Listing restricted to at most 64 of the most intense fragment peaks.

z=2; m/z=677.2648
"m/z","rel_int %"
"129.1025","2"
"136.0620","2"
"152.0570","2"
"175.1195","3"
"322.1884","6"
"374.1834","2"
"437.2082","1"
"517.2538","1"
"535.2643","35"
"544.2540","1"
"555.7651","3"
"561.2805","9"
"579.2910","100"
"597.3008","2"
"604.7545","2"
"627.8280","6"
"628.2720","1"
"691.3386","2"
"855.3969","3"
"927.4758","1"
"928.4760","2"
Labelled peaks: no ion series assigned
Peptide call: no peptide assigned
Observed mass: 1352.515 Da

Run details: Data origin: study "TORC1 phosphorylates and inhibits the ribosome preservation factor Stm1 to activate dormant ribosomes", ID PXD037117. The study's record names Saccharomyces cerevisiae and Homo sapiens. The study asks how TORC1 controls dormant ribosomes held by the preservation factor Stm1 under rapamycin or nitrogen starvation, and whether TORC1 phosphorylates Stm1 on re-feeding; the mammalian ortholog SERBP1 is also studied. Conditions of this sample: extract: phosphopeptides (Fe(III)-IMAC enrichment). For these measurements the instrument was Orbitrap Fusion Lumos.